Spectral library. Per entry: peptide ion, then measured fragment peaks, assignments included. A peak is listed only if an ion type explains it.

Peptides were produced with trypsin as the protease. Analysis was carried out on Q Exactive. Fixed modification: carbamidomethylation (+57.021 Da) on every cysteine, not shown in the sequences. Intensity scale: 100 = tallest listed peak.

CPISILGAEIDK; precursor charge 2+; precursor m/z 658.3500
> 102.055 : 11 "imm(E)"
> 129.102 : 39 "y1-18"
> 130.086 : 22 "y1-17"
> 133.043 : 30 "a1"
> 147.113 : 39 "y1"
> 171.113 : 10 "internal LG"
> 173.128 : 12 "internal IS-28"
> 183.149 : 34 "internal PI-28"
> 201.124 : 16 "internal IS"
> 211.144 : 14 "internal PI"
> 230.096 : 18 "a2"
> 242.150 : 9 "internal LGA"
> 258.090 : 14 "b2"
> 262.139 : 41 "y2"
> 298.176 : 13 "internal PIS"
> 371.174 : 100 "b3"
> 375.225 : 34 "y3"
> 440.196 : 25 "b4-18"
> 458.209 : 18 "b4"
> 504.264 : 15 "y4"
> 553.284 : 23 "b5-18"
> 575.302 : 12 "y5"
> 632.326 : 63 "y6"
> 649.341 : 13 "precursor-18^2"
> 649.842 : 16 "precursor-17^2"
> 745.409 : 54 "y7"
> 858.491 : 22 "y8"
> 945.524 : 81 "y9"
> 946.534 : 92 "y9 iso1"
> 1058.604 : 27 "y10"
Posterior probability: 0.99

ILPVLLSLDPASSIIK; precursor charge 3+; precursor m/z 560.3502
> 129.103 : 88 "y1-18"
> 130.086 : 18 "y1-17"
> 147.113 : 37 "y1"
> 199.181 : 66 "a2"
> 227.175 : 33 "b2"
> 310.213 : 56 "internal LPV"
> 316.151 : 12 "internal SLD"
> 343.162 : 12 "internal PASS"
> 358.221 : 75 "y7^2"
> 423.296 : 41 "b4"
> 510.327 : 18 "internal PVLLS"
> 536.382 : 11 "b5"
> 547.343 : 18 "y5"
> 618.381 : 38 "y6"
> 715.436 : 100 "y7"
> 830.466 : 38 "y8"
Posterior probability: 0.99

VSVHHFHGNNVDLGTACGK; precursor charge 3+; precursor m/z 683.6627
> 110.071 : 55 "imm(H)"
> 129.103 : 44 "y1-18"
> 147.112 : 12 "y1"
> 159.112 : 10 "a2"
> 187.108 : 15 "b2"
> 204.133 : 17 "y2"
> 285.134 : 11 "internal HF"
> 364.165 : 46 "y3"
> 423.234 : 13 "b4"
> 435.200 : 13 "y4"
> 508.247 : 13 "b9^2"
> 536.252 : 9 "y5"
> 556.760 : 13 "b10-17^2"
> 565.266 : 46 "b10^2"
> 565.766 : 46 "y11-18^2"
> 593.271 : 75 "y6"
> 614.791 : 11 "b11^2"
> 663.803 : 14 "b12-17^2"
> 672.320 : 50 "b12^2"
> 706.357 : 48 "y7"
> 821.385 : 100 "y8"
> 882.403 : 10 "y16^2"
> 920.450 : 9 "y9"
Posterior probability: 0.99

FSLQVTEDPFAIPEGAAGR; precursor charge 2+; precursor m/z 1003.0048
> 101.071 : 4 "imm(Q)"
> 120.081 : 8 "imm(F)"
> 175.118 : 3 "y1"
> 200.139 : 3 "internal QV-28"
> 201.122 : 3 "internal SL"
> 207.113 : 2 "a2"
> 228.134 : 4 "internal QV"
> 232.141 : 3 "y2"
> 235.107 : 5 "b2"
> 242.149 : 14 "internal LQ"
> 245.128 : 3 "internal PF"
> 303.174 : 3 "y3"
> 329.181 : 15 "internal SLQ"
> 330.181 : 16 "b3-18"
> 348.190 : 3 "b3"
> 428.250 : 4 "internal SLQV"
> 431.235 : 15 "y5"
> 476.250 : 13 "b4"
> 547.323 : 3 "a5"
> 575.316 : 3 "b5"
> 657.331 : 100 "y7"
> 770.412 : 16 "y8"
> 841.448 : 10 "y9"
> 988.510 : 3 "y10"
> 1085.572 : 87 "y11"
> 1200.597 : 19 "y12"
> 1329.644 : 12 "y13"
> 1413.659 : 3 "y14-17"
> 1430.689 : 34 "y14"
> 1529.748 : 10 "y15"
Posterior probability: 0.99

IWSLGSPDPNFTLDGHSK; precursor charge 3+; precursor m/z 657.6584
> 110.071 : 19 "imm(H)"
> 120.081 : 53 "imm(F)"
> 129.102 : 27 "y1-18"
> 145.060 : 9 "internal GS"
> 147.113 : 7 "y1"
> 159.092 : 55 "imm(W)"
> 167.080 : 6 "internal SP-18"
> 171.111 : 6 "internal LG"
> 173.128 : 54 "internal SL-28"
> 184.108 : 7 "internal PN-28"
> 185.091 : 22 "internal SP"
> 201.123 : 51 "internal SL"
> 212.103 : 54 "internal PN"
> 213.086 : 78 "internal PD"
> 234.145 : 19 "y2"
> 258.145 : 25 "internal SLG"
> 272.175 : 79 "a2"
> 274.119 : 10 "internal WS"
> 286.139 : 11 "internal LDG"
> 300.117 : 10 "internal SPD"
> 300.169 : 52 "b2"
> 345.177 : 11 "internal SLGS"
> 359.171 : 7 "internal PNF"
> 369.191 : 24 "b3-18"
> 371.207 : 6 "y3"
> 387.202 : 26 "b3"
> 428.225 : 46 "y4"
> 543.254 : 32 "y5"
> 549.273 : 10 "y10-18^2"
> 549.768 : 9 "y10-17^2"
> 558.275 : 75 "y10^2"
> 571.251 : 8 "internal PDPNF"
> 664.317 : 26 "y12^2"
> 739.375 : 7 "y7-18"
> 757.382 : 59 "y7"
> 904.459 : 37 "y8"
> 1018.495 : 20 "y9"
> 1098.523 : 19 "y10-17"
> 1115.546 : 100 "y10"
> 1230.574 : 10 "y11"
> 1327.619 : 32 "y12"
Posterior probability: 0.99

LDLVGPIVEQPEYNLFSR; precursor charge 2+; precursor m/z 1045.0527
> 136.075 : 14 "imm(Y)"
> 155.082 : 14 "internal GP"
> 175.118 : 12 "y1"
> 183.150 : 12 "internal PI-28"
> 211.144 : 8 "internal PI"
> 229.118 : 27 "b2"
> 268.165 : 8 "internal GPI"
> 342.202 : 44 "b3"
> 367.233 : 11 "internal LVGP"
> 1025.506 : 100 "y8"
> 1153.556 : 37 "y9"
> 1282.604 : 61 "y10"
> 1381.668 : 45 "y11"
> 1591.791 : 32 "y13"
> 1648.822 : 52 "y14"
> 1649.836 : 71 "y14 iso1"
Posterior probability: 0.99